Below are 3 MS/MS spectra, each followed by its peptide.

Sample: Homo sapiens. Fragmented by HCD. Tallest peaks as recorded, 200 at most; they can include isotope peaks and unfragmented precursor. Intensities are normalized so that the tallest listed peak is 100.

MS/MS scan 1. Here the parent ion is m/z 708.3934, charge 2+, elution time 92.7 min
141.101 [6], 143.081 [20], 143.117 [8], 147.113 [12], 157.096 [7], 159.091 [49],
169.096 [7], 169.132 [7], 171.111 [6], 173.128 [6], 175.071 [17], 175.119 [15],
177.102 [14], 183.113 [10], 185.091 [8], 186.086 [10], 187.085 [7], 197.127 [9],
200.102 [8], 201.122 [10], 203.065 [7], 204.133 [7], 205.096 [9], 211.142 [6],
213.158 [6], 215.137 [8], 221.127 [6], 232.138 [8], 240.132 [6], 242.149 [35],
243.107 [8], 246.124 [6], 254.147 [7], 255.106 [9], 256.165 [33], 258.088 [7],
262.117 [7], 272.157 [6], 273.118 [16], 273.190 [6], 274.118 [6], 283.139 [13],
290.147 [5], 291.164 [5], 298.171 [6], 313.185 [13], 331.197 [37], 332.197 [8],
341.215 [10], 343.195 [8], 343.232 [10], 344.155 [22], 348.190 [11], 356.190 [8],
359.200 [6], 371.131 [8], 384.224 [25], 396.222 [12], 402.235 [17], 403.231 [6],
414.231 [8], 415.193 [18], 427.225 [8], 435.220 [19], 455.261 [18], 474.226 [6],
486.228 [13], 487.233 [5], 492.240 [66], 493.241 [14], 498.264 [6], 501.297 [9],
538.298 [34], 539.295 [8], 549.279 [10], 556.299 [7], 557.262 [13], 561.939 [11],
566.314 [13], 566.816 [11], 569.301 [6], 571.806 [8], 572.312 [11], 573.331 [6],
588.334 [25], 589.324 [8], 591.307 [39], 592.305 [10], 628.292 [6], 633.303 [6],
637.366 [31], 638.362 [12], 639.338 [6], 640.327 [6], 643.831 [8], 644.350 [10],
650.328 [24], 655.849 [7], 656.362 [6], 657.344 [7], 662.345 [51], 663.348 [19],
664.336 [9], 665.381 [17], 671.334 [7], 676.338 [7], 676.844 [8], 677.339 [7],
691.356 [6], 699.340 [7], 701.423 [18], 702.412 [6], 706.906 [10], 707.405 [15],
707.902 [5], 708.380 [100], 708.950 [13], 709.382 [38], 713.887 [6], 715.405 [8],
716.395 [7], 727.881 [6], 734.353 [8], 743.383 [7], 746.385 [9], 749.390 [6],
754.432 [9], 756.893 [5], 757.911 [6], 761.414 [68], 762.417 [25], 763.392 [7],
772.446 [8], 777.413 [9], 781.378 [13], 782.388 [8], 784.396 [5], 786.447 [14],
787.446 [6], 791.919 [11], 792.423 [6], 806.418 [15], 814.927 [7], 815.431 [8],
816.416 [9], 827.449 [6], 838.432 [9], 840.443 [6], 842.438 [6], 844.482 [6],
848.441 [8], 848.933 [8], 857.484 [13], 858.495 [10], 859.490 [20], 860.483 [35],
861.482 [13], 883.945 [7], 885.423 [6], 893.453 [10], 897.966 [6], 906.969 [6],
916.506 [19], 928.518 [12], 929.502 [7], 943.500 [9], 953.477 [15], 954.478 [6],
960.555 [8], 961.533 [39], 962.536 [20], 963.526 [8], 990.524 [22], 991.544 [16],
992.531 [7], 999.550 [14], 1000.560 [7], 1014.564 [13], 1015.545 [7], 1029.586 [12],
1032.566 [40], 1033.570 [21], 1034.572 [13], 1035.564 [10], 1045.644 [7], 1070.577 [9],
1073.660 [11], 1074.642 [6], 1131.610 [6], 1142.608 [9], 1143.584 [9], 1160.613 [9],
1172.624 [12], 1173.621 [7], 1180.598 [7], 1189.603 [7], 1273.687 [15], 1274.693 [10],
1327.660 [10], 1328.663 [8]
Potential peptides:
- (+43.01)-VLQATVVAVGSGSKG [0.99]
Elemental formula: C60H106N18O21; Share of listed intensity explained: 29%; Cleavages seen: 13 of 14; From protein: 10 kDa heat shock protein, mitochondrial (HSPE1, P61604); Residues: 41-55; Order not fixed by the main ion series: K14-G15
Peak assignments: 204.133 y2 +KG; 291.164 y3 +S; 348.190 y4 +G; 435.220 y5 +S; 492.240 y6 +G; 591.307 y7 +V; 662.345 y8 +A; 761.414 y9 +V; 860.483 y10 +V; 961.533 y11 +T; 1032.566 y12 +A; 143.081 b1 +(+43.01)-V; 256.165 b2 +L; 384.224 b3 +Q; 455.261 b4 +A; 474.226 y6-H2O; 1014.564 y12-H2O; 1015.545 y12-NH3; 1142.608 y13-H2O; 571.806 y13-H2O++; 538.298 b5-H2O; 313.185 LQA internal; 414.231 LQAT internal; 493.241 y6 iso1; 572.312 y13-H2O++ iso1; 592.305 y7 iso1; 663.348 y8 iso1; 762.417 y9 iso1; 861.482 y10 iso1; 962.536 y11 iso1; 1033.570 y12 iso1; 1034.572 y12 iso2

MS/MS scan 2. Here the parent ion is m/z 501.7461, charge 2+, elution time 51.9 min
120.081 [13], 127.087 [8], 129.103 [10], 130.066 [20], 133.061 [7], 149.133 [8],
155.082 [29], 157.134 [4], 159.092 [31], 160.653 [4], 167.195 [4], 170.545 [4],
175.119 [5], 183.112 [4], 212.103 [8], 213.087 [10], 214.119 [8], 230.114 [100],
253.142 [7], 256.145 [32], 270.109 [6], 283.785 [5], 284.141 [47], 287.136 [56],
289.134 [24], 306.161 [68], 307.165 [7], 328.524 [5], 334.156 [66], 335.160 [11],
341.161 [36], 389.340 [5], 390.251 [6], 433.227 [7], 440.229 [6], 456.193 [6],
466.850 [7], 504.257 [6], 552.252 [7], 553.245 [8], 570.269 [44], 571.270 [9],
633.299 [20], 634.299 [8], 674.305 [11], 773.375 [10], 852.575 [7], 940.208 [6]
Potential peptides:
- WFVPWGPN [0.98]
Elemental formula: C52H63N11O10; Share of listed intensity explained: 76%; Cleavages seen: 5 of 7; From protein: Protein wntless homolog (WLS, Q5T9L3); Residues: 62-69; Order not fixed by the main ion series: W1-F2, P4-W5
Peak assignments: 133.061 y1 +N; 230.114 y2 +P; 287.136 y3 +G; 570.269 y5 +PW; 334.156 b2 +WF; 433.227 b3 +V; 773.375 b6 +PWG; 212.103 y2-H2O; 213.087 y2-NH3; 270.109 y3-NH3; 456.193 y4-NH3; 553.245 y5-NH3; 306.161 a2; 127.087 GP-CO internal; 155.082 GP internal; 256.145 PW-CO internal; 284.141 PW internal; 341.161 PWG internal; 440.229 VPWG internal; 120.081 Imm-F; 159.092 Imm-W; 307.165 a2 iso1; 335.160 b2 iso1; 571.270 y5 iso1

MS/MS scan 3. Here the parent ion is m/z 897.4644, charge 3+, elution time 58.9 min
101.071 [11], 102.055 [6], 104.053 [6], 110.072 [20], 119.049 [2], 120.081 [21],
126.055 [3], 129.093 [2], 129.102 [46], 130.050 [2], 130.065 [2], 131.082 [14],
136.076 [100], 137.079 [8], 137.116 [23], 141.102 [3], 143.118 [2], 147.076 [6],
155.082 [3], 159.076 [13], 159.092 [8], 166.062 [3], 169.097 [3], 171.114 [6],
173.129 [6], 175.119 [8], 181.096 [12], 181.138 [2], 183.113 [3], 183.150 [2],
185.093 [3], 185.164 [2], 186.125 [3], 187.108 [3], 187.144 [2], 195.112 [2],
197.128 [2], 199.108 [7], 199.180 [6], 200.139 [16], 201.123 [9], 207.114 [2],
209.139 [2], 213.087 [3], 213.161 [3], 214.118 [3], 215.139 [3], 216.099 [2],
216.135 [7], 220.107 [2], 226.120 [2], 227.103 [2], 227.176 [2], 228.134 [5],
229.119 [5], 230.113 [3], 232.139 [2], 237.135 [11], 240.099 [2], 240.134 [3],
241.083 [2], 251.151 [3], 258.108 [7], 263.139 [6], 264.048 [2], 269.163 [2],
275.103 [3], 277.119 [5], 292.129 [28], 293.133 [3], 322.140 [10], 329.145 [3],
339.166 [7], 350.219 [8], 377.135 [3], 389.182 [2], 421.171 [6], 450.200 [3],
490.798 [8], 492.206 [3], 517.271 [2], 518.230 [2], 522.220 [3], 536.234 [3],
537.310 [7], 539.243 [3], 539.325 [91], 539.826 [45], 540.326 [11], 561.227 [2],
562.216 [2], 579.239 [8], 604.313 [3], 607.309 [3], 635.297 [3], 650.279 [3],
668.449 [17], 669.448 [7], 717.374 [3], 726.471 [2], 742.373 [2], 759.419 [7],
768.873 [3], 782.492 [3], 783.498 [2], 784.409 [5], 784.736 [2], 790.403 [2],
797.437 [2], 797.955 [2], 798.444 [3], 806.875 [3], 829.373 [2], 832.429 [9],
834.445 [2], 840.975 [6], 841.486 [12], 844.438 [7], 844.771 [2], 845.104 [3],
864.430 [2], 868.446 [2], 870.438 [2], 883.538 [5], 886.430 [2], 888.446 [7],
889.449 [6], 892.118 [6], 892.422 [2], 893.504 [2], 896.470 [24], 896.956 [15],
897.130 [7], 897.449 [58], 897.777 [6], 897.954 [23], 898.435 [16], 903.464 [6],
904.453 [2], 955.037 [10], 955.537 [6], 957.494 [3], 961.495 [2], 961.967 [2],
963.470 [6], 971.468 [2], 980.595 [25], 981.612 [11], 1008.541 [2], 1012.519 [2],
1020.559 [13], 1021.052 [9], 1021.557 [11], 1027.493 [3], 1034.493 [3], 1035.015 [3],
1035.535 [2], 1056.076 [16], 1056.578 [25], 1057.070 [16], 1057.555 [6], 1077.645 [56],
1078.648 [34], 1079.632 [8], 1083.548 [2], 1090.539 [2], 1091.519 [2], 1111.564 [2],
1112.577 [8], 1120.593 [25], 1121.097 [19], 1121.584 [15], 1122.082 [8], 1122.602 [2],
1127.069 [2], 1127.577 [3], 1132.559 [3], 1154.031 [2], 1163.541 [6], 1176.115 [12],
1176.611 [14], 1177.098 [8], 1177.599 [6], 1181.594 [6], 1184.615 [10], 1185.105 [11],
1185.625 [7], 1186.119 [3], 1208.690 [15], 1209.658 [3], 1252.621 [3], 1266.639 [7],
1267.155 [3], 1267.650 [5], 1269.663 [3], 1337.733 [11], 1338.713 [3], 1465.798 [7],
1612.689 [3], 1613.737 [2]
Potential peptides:
- SAYQEAMDISKKEMPPTNPIRLGL at M+1 [0.90]
Elemental formula: C117H193N31O37S2; Share of listed intensity explained: 52%; Cleavages seen: 15 of 23; From protein: 14-3-3 protein sigma (SFN, P31947); Residues: 149-172; Order not fixed by the main ion series: S1-A2, D8-I9, S10-K11, P19-L24
Peak assignments: 668.449 y6; 782.492 y7 +N; 883.538 y8 +T; 980.595 y9 +P; 490.798 y9++; 1077.645 y10 +P; 539.325 y10++; 1208.690 y11 +M; 1337.733 y12 +E; 1465.798 y13 +K; 840.975 y15++ +SK; 955.037 y17++ +DI; 1020.559 y18++ +M; 1056.076 y19++ +A; 1120.593 y20++ +E; 1184.615 y21++ +Q; 844.438 y22+++ +Y; 159.076 b2 +SA; 322.140 b3 +Y; 450.200 b4 +Q; 579.239 b5 +E; 650.279 b6 +A; 806.875 b14++; 171.114 y2-H2O; 1176.115 y21-NH3++; 561.227 b5-H2O; 562.216 b5-NH3; 131.082 a2; 897.130 parent+++; 173.129 IS-CO internal; 181.096 PT-H2O internal; 183.113 IS-H2O internal; 195.112 PP internal; 199.108 PT internal; 201.123 IS internal; 216.099 TN internal; 216.135 SK internal; 229.119 DI internal; 230.113 QE-CO internal; 240.099 QE-H2O internal; 258.108 QE internal; 292.129 YQ internal; 329.145 QEA internal; 421.171 YQE internal; 492.206 AYQE internal; 101.071 Imm-Q; 102.055 Imm-E; 104.053 Imm-M; 136.076 Imm-Y; 137.079 Imm-Y iso1; 293.133 YQ internal iso1; 539.826 y10++ iso1; 540.326 y10++ iso2; 669.448 y6 iso1; 783.498 y7 iso1; 844.771 y22+++ iso1; 845.104 y22+++ iso2; 955.537 y17++ iso1; 1021.052 y18++ iso1; 1021.557 y18++ iso2; 1056.578 y19++ iso1; 1078.648 y10 iso1; 1121.097 y20++ iso1; 1176.611 y21-NH3++ iso1